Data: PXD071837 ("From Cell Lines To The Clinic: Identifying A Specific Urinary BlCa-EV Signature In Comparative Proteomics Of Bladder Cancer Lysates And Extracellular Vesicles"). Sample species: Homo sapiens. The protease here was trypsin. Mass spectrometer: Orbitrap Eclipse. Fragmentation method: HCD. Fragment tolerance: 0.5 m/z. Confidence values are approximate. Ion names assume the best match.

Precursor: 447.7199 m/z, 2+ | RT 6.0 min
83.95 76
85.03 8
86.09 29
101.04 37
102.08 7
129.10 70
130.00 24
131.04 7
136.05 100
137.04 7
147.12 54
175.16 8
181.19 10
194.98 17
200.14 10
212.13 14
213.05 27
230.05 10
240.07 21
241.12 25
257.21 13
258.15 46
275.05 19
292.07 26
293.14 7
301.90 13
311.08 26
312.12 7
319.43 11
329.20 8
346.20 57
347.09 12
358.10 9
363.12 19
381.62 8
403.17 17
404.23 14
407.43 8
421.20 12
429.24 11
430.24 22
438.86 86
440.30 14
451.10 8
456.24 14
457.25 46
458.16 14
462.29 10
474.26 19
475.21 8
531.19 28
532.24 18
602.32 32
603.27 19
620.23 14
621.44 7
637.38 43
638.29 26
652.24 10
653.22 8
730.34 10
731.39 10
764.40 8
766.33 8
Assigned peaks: y1 147.12 | y2 275.05 | y3 346.20 | y4 474.26 | y5 637.38 | y6 766.33 | b2 258.15 | b3 421.20 | b5 620.23 | y1-H2O 129.10 | y2-H2O 257.21 | y3-NH3 329.20 | y4-NH3 457.25 | b2-H2O 240.07 | b2-NH3 241.12 | b3-H2O 403.17 | b4-H2O 531.19 | b5-H2O 602.32 | b6-H2O 730.34 | b6-NH3 731.39 | a1 101.04 | a2 230.05 | prec-H2O++ 438.86 | Y immonium 136.05 | y4-NH3 iso1 458.16 | y4 iso1 475.21
ID: QEYQAQK [firm, 99%]
Mods: none
Cleavages seen: 6 of 6
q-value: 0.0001
From protein: Small ribosomal subunit protein mS27 (MRPS27, Q92552)
Residues: 402-408
Order taken from the database: none